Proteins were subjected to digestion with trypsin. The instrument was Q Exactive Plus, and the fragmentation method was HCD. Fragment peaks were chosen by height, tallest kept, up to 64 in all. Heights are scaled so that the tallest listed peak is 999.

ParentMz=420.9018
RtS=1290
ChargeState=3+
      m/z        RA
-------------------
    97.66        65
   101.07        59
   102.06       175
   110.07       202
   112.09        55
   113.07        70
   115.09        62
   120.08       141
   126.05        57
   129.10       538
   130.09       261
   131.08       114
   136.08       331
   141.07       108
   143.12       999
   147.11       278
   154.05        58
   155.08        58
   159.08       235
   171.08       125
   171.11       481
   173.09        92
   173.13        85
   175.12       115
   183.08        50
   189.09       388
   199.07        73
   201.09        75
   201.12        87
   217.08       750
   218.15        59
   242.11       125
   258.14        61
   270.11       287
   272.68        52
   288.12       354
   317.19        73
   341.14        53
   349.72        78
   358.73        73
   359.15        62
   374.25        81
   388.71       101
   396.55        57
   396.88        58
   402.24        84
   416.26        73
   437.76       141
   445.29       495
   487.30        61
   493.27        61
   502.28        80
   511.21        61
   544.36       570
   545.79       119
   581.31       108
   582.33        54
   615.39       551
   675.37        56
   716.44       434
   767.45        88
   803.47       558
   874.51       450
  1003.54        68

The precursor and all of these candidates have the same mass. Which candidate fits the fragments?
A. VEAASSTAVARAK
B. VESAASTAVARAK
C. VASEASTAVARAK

VASEASTAVARAK, option C. Matched ions (b and y): 12 for A, 14 for B and 18 for C.

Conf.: secure
Explained peaks: {"147.11": "y1", "218.15": "y2", "374.25": "y3", "445.29": "y4", "544.36": "y5", "272.68": "y5^2", "615.39": "y6", "716.44": "y7", "358.73": "y7^2", "803.47": "y8", "402.24": "y8^2", "874.51": "y9", "437.76": "y9^2", "502.28": "y10^2", "545.79": "y11^2", "581.31": "y12^2", "171.11": "b2", "258.14": "b3", "129.10": "y1-H2O", "130.09": "y1-NH3", "201.12": "y2-NH3", "349.72": "y7-H2O^2", "493.27": "y10-H2O^2", "143.12": "a2", "131.08": "int(AS-CO)", "141.07": "int(AS-H2O)", "155.08": "int(TA-H2O)", "159.08": "int(AS)", "171.08": "int(ST-H2O)", "173.09": "int(TA)", "183.08": "int(EA-H2O)", "189.09": "int(ST)", "199.07": "int(SE-H2O)", "201.09": "int(EA)", "217.08": "int(SE)", "270.11": "int(ASE-H2O)", "288.12": "int(ASE)", "359.15": "int(ASEA)", "102.06": "Imm-E", "112.09": "Imm-R-NH3"}